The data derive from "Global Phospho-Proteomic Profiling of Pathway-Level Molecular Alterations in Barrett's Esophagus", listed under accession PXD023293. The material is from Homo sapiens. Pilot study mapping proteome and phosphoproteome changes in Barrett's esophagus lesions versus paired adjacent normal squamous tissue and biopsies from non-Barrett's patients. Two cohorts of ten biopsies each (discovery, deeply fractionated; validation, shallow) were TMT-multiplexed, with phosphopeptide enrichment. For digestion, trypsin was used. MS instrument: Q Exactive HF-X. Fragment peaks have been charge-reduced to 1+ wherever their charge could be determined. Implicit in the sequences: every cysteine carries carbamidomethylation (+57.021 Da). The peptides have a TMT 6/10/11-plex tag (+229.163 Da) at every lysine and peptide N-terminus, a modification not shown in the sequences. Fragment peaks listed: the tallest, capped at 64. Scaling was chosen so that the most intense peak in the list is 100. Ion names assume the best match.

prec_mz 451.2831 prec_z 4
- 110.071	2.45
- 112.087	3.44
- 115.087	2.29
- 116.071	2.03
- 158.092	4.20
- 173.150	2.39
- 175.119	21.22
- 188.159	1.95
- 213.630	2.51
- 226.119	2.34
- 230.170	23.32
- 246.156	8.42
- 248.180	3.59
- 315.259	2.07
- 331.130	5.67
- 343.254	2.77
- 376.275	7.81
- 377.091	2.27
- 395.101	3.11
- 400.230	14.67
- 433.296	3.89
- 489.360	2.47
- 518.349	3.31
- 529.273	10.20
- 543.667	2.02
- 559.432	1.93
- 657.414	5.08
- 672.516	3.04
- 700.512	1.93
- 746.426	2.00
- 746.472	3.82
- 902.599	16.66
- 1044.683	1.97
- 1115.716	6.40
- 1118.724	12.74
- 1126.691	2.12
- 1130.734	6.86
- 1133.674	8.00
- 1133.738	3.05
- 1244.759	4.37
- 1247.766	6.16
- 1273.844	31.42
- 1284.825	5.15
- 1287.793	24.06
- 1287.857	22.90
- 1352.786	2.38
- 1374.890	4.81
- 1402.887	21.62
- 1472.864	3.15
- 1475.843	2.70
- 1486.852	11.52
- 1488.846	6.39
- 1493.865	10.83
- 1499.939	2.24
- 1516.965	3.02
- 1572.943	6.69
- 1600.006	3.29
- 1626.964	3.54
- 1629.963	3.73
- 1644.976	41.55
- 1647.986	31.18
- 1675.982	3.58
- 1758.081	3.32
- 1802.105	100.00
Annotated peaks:
y1+ +R	175.12
y3+ +PQ	400.23
y4+ +E	529.27
b1+ +L	343.25
b2+ +K	700.51
b5+ +TKD	1273.84
b6+ +E	1402.89
b7+ +P	1499.94
y1-NH3+	158.09
a1+	315.26
a2+	672.52
a6+	1374.89
p+	1802.11
immonium R-NH3	112.09
whole tag	230.17
Proposed peptide: LKTKDEPQR
Confidence: 99%
Formula: C71[13C]12H143N18[15N]3O22; Theoretical neutral mass: 1801.1030 Da; Precursor error: +0.2 ppm; Protein: CD9 antigen (CD9, P21926); Position in protein: 132-140; Neutral mass: 1801.103 Da; Order not shown by the fragments: T3-D5